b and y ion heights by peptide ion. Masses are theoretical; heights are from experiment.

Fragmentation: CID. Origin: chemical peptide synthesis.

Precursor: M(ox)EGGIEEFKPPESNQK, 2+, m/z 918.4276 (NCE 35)
m/z 1561.684 intensiteit 3 (b14)
m/z 1360.609 intensiteit 4 (b12)
m/z 1332.643 intensiteit 12 (y11)
m/z 1203.600 intensiteit 9 (y10)
m/z 1074.558 intensiteit 13 (y9)
m/z 1037.461 intensiteit 19 (b9)
m/z 927.489 intensiteit 8 (y8)
m/z 909.366 intensiteit 21 (b8)
m/z 845.375 intensiteit 12 (b15^2+)
m/z 844.910 intensiteit 3 (y15^2+)
m/z 799.394 intensiteit 100 (y7)
m/z 781.346 intensiteit 10 (b14^2+)
m/z 780.389 intensiteit 22 (y14^2+)
m/z 762.297 intensiteit 8 (b7)
m/z 751.878 intensiteit 1 (y13^2+)
m/z 702.342 intensiteit 5 (y6)
m/z 666.825 intensiteit 3 (y11^2+)
m/z 633.255 intensiteit 4 (b6)
m/z 605.289 intensiteit 1 (y5)
m/z 504.212 intensiteit 3 (b5)
m/z 476.246 intensiteit 8 (y4)
m/z 391.128 intensiteit 3 (b4)
m/z 389.214 intensiteit 1 (y3)

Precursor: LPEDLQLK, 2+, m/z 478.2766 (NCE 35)
m/z 842.462 intensiteit 8 (y7)
m/z 809.440 intensiteit 3 (b7)
m/z 745.409 intensiteit 14 (y6)
m/z 696.356 intensiteit 3 (b6)
m/z 616.366 intensiteit 7 (y5)
m/z 568.298 intensiteit 1 (b5)
m/z 501.340 intensiteit 3 (y4)
m/z 455.214 intensiteit 4 (b4)
m/z 421.735 intensiteit 100 (y7^2+)
m/z 388.255 intensiteit 3 (y3)
m/z 340.187 intensiteit 2 (b3)
m/z 260.197 intensiteit 3 (y2)
m/z 211.144 intensiteit 4 (b2)
m/z 147.113 intensiteit 2 (y1)

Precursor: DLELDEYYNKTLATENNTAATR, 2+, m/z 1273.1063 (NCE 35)
m/z 1959.941 intensiteit 3 (y17)
m/z 1912.881 intensiteit 2 (b16)
m/z 1830.898 intensiteit 17 (y16)
m/z 1798.838 intensiteit 6 (b15)
m/z 1669.796 intensiteit 4 (b14)
m/z 1667.835 intensiteit 40 (y15)
m/z 1568.748 intensiteit 12 (b13)
m/z 1504.771 intensiteit 51 (y14)
m/z 1497.711 intensiteit 16 (b12)
m/z 1390.729 intensiteit 34 (y13)
m/z 1384.627 intensiteit 19 (b11)
m/z 1283.579 intensiteit 3 (b10)
m/z 1262.634 intensiteit 61 (y12)
m/z 1215.593 intensiteit 76 (y21^2+)
m/z 1161.586 intensiteit 70 (y11)
m/z 1159.051 intensiteit 14 (y20^2+)
m/z 1155.484 intensiteit 5 (b9)
m/z 1094.529 intensiteit 31 (y19^2+)
m/z 1048.502 intensiteit 100 (y10)
m/z 1041.441 intensiteit 11 (b8)
m/z 1037.987 intensiteit 13 (y18^2+)
m/z 1013.966 intensiteit 2 (b17^2+)
m/z 980.474 intensiteit 58 (y17^2+)
m/z 977.465 intensiteit 68 (y9)
m/z 915.953 intensiteit 18 (y16^2+)
m/z 878.378 intensiteit 13 (b7)
m/z 876.417 intensiteit 25 (y8)
m/z 835.401 intensiteit 2 (b14^2+)
m/z 834.421 intensiteit 4 (y15^2+)
m/z 752.889 intensiteit 2 (y14^2+)
m/z 749.359 intensiteit 2 (b12^2+)
m/z 747.374 intensiteit 31 (y7)
m/z 715.314 intensiteit 7 (b6)
m/z 695.868 intensiteit 1 (y13^2+)
m/z 633.331 intensiteit 6 (y6)
m/z 631.820 intensiteit 3 (y12^2+)
m/z 586.272 intensiteit 3 (b5)
m/z 519.289 intensiteit 5 (y5)
m/z 471.245 intensiteit 2 (b4)
m/z 418.241 intensiteit 3 (y4)

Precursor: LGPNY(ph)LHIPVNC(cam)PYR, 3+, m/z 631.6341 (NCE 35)
m/z 1018.514 intensiteit 6 (y8)
m/z 988.465 intensiteit 33 (b8)
m/z 905.430 intensiteit 100 (y7)
m/z 890.405 intensiteit 42 (y14^2+)
m/z 875.381 intensiteit 25 (b7)
m/z 861.895 intensiteit 36 (y13^2+)
m/z 813.368 intensiteit 6 (y12^2+)
m/z 808.377 intensiteit 6 (y6)
m/z 756.347 intensiteit 8 (y11^2+)
m/z 738.322 intensiteit 6 (b6)
m/z 709.309 intensiteit 14 (y5)
m/z 625.238 intensiteit 3 (b5)
m/z 595.266 intensiteit 8 (y4)
m/z 592.797 intensiteit 6 (b10^2+)
m/z 578.290 intensiteit 6 (y9^2+)
m/z 543.263 intensiteit 3 (b9^2+)
m/z 509.761 intensiteit 19 (y8^2+)
m/z 494.736 intensiteit 53 (b8^2+)
m/z 453.219 intensiteit 72 (y7^2+)
m/z 438.194 intensiteit 78 (b7^2+)
m/z 435.235 intensiteit 6 (y3)

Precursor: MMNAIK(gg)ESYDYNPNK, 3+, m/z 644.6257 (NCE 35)
m/z 1129.480 intensiteit 5 (y9)
m/z 1019.465 intensiteit 3 (b8)
m/z 1000.437 intensiteit 10 (y8)
m/z 932.433 intensiteit 4 (b7)
m/z 913.405 intensiteit 16 (y7)
m/z 900.915 intensiteit 15 (y14^2+)
m/z 893.382 intensiteit 2 (b14^2+)
m/z 836.361 intensiteit 100 (b13^2+)
m/z 835.394 intensiteit 75 (y13^2+)
m/z 803.390 intensiteit 9 (b6)
m/z 787.834 intensiteit 6 (b12^2+)
m/z 778.373 intensiteit 15 (y12^2+)
m/z 750.342 intensiteit 30 (y6)
m/z 742.854 intensiteit 27 (y11^2+)
m/z 730.813 intensiteit 1 (b11^2+)
m/z 686.312 intensiteit 29 (y10^2+)
m/z 635.315 intensiteit 23 (y5)
m/z 591.768 intensiteit 3 (b9^2+)
m/z 565.243 intensiteit 6 (y9^2+)
m/z 561.252 intensiteit 18 (b5)
m/z 510.236 intensiteit 5 (b8^2+)
m/z 500.722 intensiteit 4 (y8^2+)
m/z 472.251 intensiteit 12 (y4)
m/z 466.720 intensiteit 1 (b7^2+)
m/z 457.206 intensiteit 5 (y7^2+)
m/z 448.168 intensiteit 13 (b4)
m/z 402.199 intensiteit 1 (b6^2+)
m/z 377.131 intensiteit 6 (b3)
m/z 358.208 intensiteit 13 (y3)
m/z 263.088 intensiteit 10 (b2)
m/z 261.156 intensiteit 2 (y2)